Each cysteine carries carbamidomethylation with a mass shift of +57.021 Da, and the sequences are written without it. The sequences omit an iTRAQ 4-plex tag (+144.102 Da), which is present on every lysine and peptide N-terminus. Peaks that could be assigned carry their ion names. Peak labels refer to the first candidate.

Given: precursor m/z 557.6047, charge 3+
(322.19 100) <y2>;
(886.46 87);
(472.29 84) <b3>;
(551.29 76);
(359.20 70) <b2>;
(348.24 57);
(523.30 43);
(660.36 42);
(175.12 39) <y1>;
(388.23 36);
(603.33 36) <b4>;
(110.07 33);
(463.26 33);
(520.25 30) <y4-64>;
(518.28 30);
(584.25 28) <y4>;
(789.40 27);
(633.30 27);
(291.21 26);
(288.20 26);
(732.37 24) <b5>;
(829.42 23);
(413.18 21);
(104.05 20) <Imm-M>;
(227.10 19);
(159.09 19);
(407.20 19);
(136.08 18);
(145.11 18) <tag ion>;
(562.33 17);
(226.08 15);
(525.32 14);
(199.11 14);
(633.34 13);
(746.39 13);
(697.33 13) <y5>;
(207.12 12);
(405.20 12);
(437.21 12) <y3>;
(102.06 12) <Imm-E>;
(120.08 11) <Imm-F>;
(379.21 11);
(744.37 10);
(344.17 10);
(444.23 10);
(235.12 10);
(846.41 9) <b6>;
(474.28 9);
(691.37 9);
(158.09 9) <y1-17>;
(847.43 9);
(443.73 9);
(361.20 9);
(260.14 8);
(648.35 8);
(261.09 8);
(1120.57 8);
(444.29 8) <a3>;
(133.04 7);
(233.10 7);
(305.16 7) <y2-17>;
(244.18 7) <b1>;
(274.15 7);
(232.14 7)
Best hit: VDIMENQIM[+15.9949]DFR (prob. 0.99)
Calculated mass: 1669.7926 Da
Mass error: -0.2 ppm
Taxon: Mus musculus

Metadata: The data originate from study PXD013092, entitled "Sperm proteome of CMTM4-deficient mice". The sample derives from Mus musculus. Conditions of this sample: material: sperm; itraq mix: Cmtm4 knockout and wild type. The digestion used trypsin. Mass spectrometer used: Q Exactive.